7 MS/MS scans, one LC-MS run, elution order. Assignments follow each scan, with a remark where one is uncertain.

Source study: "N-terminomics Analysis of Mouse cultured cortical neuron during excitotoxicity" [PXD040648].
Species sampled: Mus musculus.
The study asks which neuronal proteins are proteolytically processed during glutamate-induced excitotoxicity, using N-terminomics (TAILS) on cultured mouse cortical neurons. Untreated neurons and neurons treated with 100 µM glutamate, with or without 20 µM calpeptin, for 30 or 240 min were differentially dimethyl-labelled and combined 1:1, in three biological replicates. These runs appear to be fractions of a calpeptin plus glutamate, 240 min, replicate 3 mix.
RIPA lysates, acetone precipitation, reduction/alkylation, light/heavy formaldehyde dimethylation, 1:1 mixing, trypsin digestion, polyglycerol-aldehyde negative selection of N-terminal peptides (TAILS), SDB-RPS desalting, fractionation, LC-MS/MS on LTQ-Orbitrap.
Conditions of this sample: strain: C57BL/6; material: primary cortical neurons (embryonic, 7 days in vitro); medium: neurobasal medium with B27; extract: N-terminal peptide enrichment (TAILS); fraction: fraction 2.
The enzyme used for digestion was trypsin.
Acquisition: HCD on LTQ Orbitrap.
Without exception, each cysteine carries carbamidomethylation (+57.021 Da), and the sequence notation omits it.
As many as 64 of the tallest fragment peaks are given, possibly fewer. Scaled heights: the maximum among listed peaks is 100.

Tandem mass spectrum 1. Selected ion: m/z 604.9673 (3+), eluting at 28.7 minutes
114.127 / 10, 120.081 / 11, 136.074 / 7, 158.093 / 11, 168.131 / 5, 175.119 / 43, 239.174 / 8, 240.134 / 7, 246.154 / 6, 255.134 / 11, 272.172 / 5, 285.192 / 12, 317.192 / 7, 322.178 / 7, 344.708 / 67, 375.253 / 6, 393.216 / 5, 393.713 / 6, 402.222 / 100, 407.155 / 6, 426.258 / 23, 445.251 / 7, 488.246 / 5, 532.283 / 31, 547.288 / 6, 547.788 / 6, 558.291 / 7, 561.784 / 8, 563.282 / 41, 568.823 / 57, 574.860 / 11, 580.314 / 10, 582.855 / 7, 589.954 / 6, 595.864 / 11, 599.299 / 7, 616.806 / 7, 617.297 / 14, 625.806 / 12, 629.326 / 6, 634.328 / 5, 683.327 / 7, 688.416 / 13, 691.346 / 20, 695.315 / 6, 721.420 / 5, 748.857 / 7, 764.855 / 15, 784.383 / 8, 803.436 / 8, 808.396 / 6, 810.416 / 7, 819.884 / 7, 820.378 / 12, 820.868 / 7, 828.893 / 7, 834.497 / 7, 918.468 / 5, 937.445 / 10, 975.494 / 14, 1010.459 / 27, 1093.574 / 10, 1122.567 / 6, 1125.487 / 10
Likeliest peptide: K[+28.0313]QYDQFGDDK[+28.0313]SQAAR [85%] or anything else [15%]
Error: -0.1 ppm | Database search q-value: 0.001 | Precursor neutral mass: 1811.880 Da
Ions assigned: y1 (175.119) | y2 (246.154) | y3 (317.192) | y4 (445.251) | y5 (532.283) | y6 (688.416) | y6^2+ (344.708) | y7 (803.436) | y7^2+ (402.222) | y8 (918.468) | y9 (975.494) | y9^2+ (488.246) | y10 (1122.567) | y10^2+ (561.784) | y11^2+ (625.806) | y12^2+ (683.327) | y13^2+ (764.855) | y14^2+ (828.893) | b2 (285.192) | b4 (563.282) | b5 (691.346) | b8 (1010.459) | b9 (1125.487) | b12^2+ (748.857) | b13^2+ (784.383) | b14^2+ (819.884) | y1-NH3 (158.093) | y7-H2O^2+ (393.216) | y7-NH3^2+ (393.713) | y11-H2O^2+ (616.806) | y11-NH3^2+ (617.297) | y14-NH3^2+ (820.378) | parent-NH3^3+ (599.299) | internal QYD (407.155) | imm. F (120.081) | imm. Y (136.074)

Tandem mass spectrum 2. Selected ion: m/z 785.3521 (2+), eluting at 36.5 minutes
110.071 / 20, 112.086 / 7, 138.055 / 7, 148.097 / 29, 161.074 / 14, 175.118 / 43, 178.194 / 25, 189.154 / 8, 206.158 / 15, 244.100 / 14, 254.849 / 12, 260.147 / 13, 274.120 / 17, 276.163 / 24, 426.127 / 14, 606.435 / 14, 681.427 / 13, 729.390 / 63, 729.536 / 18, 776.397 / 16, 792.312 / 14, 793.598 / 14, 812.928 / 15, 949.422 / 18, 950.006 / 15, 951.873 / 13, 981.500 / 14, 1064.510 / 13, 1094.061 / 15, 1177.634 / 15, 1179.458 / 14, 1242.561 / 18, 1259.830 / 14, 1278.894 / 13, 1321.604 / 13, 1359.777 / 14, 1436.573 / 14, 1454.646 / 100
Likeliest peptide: [+28.0313]-SPDCTHDNPLETR [40%] or anything else [60%]
Precursor neutral mass: 1568.690 Da
Ions assigned: y1 (175.118) | y2 (276.163) | y6 (729.390) | y10 (1242.561) | y12 (1454.646) | y9-H2O (1064.510) | imm. H (110.071) | imm. R-NH3 (112.086)

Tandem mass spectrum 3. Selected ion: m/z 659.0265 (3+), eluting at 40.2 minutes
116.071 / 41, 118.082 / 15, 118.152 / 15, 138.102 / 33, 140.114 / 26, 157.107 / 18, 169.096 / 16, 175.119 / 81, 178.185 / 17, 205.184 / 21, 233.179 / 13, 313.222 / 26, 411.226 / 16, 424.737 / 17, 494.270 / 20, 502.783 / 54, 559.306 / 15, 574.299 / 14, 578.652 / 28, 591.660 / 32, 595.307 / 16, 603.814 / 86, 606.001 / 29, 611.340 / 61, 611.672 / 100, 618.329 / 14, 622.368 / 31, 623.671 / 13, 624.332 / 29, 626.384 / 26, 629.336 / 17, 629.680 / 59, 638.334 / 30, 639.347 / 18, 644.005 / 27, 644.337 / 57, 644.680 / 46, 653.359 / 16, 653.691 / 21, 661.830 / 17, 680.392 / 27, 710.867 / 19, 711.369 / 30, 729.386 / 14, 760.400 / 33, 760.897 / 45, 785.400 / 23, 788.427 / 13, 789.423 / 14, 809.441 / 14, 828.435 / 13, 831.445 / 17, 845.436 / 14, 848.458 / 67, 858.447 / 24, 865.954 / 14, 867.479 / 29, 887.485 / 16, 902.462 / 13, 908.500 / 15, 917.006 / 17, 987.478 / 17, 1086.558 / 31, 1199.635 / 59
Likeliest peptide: [+28.0313]-DVGK[+28.0313]VVDSDRPEGSK[+28.0313]FR [40%] or anything else [60%]
Precursor neutral mass: 1974.058 Da
Ions assigned: y1 (175.119) | y5 (622.368) | y7 (848.458) | y7^2+ (424.737) | y8^2+ (502.783) | y10^2+ (603.814) | y12^2+ (710.867) | y13^2+ (760.400) | y14^3+ (559.306) | y16^3+ (611.340) | y1-H2O (157.107) | y7-NH3 (831.445) | y8-NH3^2+ (494.270) | y10-NH3^2+ (595.307) | y15-NH3^2+ (858.447) | a1 (116.071) | parent-NH3^3+ (653.359) | internal VGK[+28.0313] (313.222) | y16^3+ M+1 (611.672) | parent-NH3^3+ M+1 (653.691) | y12^2+ M+1 (711.369) | y13^2+ M+1 (760.897)

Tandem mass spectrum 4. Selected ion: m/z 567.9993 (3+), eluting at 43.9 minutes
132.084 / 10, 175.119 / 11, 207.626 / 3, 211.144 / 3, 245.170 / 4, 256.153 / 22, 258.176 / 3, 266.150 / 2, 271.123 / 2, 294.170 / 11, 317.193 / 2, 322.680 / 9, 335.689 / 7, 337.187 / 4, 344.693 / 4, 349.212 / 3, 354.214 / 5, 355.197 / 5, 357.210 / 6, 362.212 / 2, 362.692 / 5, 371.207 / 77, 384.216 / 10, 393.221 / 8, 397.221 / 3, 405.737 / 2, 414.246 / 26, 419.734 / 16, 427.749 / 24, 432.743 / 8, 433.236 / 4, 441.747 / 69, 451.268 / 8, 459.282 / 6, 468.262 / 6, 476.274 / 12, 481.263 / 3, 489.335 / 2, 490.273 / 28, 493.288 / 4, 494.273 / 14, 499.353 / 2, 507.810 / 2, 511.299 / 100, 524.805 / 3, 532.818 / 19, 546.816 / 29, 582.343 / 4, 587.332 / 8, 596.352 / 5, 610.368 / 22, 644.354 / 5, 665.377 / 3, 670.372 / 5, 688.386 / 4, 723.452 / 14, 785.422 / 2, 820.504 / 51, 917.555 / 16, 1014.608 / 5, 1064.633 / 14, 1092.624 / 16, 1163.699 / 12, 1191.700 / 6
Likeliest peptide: MR[+28.0313]K[+28.0313]DTPPPLVPPAAR [80%] or anything else [20%]
Precursor neutral mass: 1700.976 Da
Ions assigned: y1 (175.119) | y3 (317.193) | y4 (414.246) | y4^2+ (207.626) | y5 (511.299) | y5^2+ (256.153) | y6 (610.368) | y7 (723.452) | y8 (820.504) | y9 (917.555) | y9^2+ (459.282) | y10 (1014.608) | y10^2+ (507.810) | b4 (587.332) | b4^2+ (294.170) | b5 (688.386) | b5^2+ (344.693) | b6^2+ (393.221) | b7^2+ (441.747) | b8^2+ (490.273) | b9 (1092.624) | b9^2+ (546.816) | b10 (1191.700) | b10^2+ (596.352) | y4-NH3 (397.221) | y5-NH3 (494.273) | b5-H2O (670.372) | b5-H2O^2+ (335.689) | b6-H2O^2+ (384.216) | b7-H2O^2+ (432.743) | b7-NH3^2+ (433.236) | b8-H2O^2+ (481.263) | a9 (1064.633) | a10 (1163.699) | internal PL (211.144) | internal PPA (266.150) | internal PPAA (337.187)

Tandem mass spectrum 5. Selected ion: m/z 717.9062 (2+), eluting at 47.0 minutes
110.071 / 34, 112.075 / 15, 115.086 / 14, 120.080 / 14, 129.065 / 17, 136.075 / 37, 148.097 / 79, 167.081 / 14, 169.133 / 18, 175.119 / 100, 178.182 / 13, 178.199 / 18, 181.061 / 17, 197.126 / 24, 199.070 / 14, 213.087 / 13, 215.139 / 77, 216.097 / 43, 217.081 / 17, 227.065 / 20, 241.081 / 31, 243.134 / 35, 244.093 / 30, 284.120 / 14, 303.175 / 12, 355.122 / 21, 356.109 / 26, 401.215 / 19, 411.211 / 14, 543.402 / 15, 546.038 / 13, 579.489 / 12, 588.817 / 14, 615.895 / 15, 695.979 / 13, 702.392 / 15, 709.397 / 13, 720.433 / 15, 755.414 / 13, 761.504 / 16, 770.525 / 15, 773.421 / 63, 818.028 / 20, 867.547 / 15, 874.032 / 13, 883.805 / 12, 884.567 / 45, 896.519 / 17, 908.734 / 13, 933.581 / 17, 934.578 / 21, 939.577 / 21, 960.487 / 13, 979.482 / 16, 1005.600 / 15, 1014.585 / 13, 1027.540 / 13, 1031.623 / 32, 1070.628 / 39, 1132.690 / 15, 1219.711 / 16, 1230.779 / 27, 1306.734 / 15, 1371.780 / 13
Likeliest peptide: TNSTFNQVVLK[+28.0313]R [85%] or anything else [15%]
Error: -0.8 ppm | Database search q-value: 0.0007 | Precursor neutral mass: 1433.798 Da
Ions assigned: y1 (175.119) | y4 (543.402) | y6 (770.525) | y7 (884.567) | y8 (1031.623) | y9 (1132.690) | y10 (1219.711) | b2 (216.097) | y7-NH3 (867.547) | b2-NH3 (199.070) | parent-NH3^2+ (709.397) | imm. F (120.080)

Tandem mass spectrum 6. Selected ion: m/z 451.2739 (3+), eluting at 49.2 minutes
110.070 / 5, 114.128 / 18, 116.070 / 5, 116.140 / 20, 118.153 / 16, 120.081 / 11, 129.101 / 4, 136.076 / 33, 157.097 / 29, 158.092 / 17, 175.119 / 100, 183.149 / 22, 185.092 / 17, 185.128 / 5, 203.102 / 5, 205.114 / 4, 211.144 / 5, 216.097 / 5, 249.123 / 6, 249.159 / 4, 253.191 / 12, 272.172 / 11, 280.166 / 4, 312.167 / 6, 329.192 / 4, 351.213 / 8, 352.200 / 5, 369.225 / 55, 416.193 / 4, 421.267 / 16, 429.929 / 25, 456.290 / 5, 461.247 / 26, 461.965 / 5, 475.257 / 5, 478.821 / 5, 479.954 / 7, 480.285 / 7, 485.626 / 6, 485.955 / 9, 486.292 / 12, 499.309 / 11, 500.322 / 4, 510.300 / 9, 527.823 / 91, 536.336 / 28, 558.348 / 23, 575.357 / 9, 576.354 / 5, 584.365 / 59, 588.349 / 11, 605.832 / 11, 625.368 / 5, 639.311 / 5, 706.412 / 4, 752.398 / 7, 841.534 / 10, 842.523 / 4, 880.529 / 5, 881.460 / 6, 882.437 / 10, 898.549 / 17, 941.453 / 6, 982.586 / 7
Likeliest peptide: SPLGVGPK[+28.0313]LNSVR [90%]
Error: +1.1 ppm | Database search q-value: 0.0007 | Precursor neutral mass: 1350.800 Da
Ions assigned: y1 (175.119) | y5 (588.349) | y7 (841.534) | y7^2+ (421.267) | y8 (898.549) | y9^2+ (499.309) | y10^2+ (527.823) | y11^2+ (584.365) | b2 (185.092) | y1-NH3 (158.092) | y8-H2O (880.529) | y11-H2O^2+ (575.357) | b3-H2O (280.166) | a2 (157.097) | internal PL-CO (183.149) | internal PL (211.144)

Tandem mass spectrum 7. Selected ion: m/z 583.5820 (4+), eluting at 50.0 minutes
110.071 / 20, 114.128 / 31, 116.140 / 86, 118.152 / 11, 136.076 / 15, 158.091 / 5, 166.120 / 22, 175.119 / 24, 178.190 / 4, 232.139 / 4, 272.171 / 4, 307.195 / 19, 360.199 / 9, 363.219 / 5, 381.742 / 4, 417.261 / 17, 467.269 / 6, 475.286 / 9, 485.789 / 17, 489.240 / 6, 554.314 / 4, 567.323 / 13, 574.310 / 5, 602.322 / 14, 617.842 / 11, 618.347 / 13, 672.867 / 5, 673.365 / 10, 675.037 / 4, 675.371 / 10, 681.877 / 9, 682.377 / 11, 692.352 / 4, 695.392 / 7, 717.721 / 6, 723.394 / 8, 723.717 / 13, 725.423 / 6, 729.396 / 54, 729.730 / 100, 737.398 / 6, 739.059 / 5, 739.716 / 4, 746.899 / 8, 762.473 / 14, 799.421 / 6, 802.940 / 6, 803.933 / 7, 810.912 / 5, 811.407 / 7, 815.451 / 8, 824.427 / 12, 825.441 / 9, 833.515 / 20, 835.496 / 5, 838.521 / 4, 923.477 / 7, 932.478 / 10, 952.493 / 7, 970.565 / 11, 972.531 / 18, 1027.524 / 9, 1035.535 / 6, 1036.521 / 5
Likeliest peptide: [+32.0564]-LYK[+32.0564]EELEQTYHAK[+32.0564]LENAR [90%]
Error: -1.5 ppm | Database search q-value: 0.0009 | Precursor neutral mass: 2330.299 Da
Ions assigned: y1 (175.119) | y3 (360.199) | y4 (489.240) | y5 (602.322) | y6 (762.473) | y6^2+ (381.742) | y7 (833.515) | y7^2+ (417.261) | y8 (970.565) | y8^2+ (485.789) | y9^2+ (567.323) | y10^2+ (617.842) | y11^2+ (681.877) | y13^2+ (802.940) | y16^3+ (675.037) | y17^3+ (729.396) | y1-NH3 (158.091) | y11-NH3^2+ (673.365) | y12-H2O^2+ (737.398) | y15-NH3^2+ (923.477) | b10-NH3^2+ (672.867) | a1 (118.152) | imm. H (110.071) | imm. Y (136.076) | y10^2+ M+1 (618.347) | y11^2+ M+1 (682.377) | y17^3+ M+1 (729.730)